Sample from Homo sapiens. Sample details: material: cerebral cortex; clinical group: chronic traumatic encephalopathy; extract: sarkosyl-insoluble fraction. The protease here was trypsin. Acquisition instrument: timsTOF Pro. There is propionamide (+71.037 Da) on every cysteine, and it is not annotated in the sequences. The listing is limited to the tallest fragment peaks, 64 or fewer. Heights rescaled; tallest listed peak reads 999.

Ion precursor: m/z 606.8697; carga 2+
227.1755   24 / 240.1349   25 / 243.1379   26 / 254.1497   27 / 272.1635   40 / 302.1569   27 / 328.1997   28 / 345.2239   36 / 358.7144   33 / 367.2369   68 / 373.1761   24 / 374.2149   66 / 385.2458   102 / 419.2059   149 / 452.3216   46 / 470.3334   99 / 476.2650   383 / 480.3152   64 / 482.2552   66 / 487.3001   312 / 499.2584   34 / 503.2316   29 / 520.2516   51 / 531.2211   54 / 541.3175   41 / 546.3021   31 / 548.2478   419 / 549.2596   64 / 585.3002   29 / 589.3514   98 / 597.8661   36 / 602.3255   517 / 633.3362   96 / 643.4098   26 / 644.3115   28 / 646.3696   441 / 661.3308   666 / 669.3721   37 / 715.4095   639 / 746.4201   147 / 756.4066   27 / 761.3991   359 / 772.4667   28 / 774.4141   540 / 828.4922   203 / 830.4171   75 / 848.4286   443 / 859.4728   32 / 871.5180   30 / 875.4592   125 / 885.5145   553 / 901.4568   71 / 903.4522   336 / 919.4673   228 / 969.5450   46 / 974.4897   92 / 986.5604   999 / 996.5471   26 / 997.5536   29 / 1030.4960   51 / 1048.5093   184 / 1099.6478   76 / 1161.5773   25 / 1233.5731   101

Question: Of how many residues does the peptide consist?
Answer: 11 residues in total.

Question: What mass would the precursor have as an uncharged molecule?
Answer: 1211.725 Da, i.e. (m/z − 1.00728) × 2.

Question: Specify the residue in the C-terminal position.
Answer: R, arginine.

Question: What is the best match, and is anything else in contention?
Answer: LLTGLLDLQAR - very high

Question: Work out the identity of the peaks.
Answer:
y3: 374.2149
y4: 487.3001
y5: 602.3255
y6: 715.4095
y7: 828.4922
y8: 885.5145
y9: 986.5604
y10: 1099.6478
b2: 227.1755
b4: 385.2458
y5-17: 585.3002
y9-17: 969.5450
y10-18^2: 541.3175
b4-18: 367.2369
b5-18: 480.3152
precursor-18^2: 597.8661

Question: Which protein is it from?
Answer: 4-aminobutyrate aminotransferase, mitochondrial (ABAT, P80404), residues 415 to 425.

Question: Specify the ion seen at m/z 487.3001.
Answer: Peak m/z 487.3001 -> y4: the last 4 residues (LQAR), charge 1+.

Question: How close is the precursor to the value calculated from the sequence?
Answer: Theoretical m/z 606.8692; mass error +0.9 ppm.